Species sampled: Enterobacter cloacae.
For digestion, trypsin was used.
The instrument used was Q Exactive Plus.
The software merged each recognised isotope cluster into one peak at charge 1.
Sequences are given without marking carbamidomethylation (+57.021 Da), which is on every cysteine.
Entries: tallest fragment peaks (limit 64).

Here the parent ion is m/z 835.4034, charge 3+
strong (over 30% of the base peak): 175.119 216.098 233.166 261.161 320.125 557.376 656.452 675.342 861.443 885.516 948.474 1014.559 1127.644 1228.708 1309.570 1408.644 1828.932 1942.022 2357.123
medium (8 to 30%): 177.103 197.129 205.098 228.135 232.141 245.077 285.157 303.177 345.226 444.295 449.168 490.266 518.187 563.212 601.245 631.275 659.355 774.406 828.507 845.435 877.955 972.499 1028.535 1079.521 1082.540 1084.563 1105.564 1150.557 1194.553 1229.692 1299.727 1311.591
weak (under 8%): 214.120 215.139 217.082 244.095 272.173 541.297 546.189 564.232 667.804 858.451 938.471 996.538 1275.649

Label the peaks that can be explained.
y1 +R = 175.12 | y2 +G = 232.14 | y3 +I = 345.23 | y4 +V = 444.30 | y5 +L = 557.38 | y6 +V = 656.45 | y8 +GD = 828.51 | y9 +G = 885.52 | y10 +E = 1014.56 | y11 +L = 1127.64 | y12 +T = 1228.71 | y13 +A = 1299.73 | y17 = 1828.93 | y18 +I = 1942.02 | y19 2+ +N = 1028.54 | y21 2+ +DE = 1150.56 | y22 +G = 2357.12 | b2 +FG = 205.10 | b3 +D = 320.13 | b4 +E = 449.17 | b5 +N = 563.21 | y10-H2O = 996.54 | b5-NH3 = 546.19 | a2 = 177.10 | TL-H2O internal = 197.13 | TL internal = 215.14 | EN-CO internal = 216.10 | DE-CO internal = 217.08 | NI internal = 228.14 | EN internal = 244.10 | DE internal = 245.08

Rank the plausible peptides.
  FGDENINYDHATLEGGDVLVIGR	99%

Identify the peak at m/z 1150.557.
m/z 1150.557 is due to y21 2+, that is, the last 21 residues (DENINYDHATLEGGDVLVIGR), charge 2+.